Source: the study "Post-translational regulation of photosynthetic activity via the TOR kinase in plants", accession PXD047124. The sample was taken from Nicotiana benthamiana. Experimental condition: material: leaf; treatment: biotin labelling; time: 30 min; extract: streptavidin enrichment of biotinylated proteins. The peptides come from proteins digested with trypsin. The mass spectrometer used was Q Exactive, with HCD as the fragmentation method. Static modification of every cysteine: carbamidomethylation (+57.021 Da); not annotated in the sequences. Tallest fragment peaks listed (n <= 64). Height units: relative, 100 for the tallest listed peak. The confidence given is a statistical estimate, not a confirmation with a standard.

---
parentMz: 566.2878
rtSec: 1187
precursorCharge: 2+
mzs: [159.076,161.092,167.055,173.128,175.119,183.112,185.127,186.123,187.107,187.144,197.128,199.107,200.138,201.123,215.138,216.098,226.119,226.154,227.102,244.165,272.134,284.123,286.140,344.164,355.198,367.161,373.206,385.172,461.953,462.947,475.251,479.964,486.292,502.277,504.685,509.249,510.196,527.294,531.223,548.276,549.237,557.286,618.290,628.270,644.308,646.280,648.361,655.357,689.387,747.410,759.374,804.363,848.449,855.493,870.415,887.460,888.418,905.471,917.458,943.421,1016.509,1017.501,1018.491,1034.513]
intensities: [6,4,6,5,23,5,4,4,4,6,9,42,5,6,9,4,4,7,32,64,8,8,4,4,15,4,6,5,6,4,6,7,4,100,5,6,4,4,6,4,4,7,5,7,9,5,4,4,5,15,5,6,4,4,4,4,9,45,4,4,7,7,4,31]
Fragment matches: 244.165 -> y2+, 373.206 -> y3+, 486.292 -> y4+, 747.410 -> y7+, 848.449 -> y8+, 905.471 -> y9+, 1034.513 -> y10+, 227.102 -> b2+, 284.123 -> b3+, 385.172 -> b4+, 646.280 -> b7+, 759.374 -> b8+, 888.418 -> b9+, 226.154 -> y2-H2O+, 355.198 -> y3-H2O+, 887.460 -> y9-H2O+, 1016.509 -> y10-H2O+, 509.249 -> y10-NH3++, 367.161 -> b4-H2O+, 628.270 -> b7-H2O+, 199.107 -> a2+, 618.290 -> a7+, 557.286 -> parent-H2O++, 159.076 -> internal GT, 216.098 -> internal GTG
Possible sequences:
1. PEGTGGFIEPK - high, 99%
Modifications: none
Explained intensity: 52%
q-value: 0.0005
Precursor neutral mass: 1130.561 Da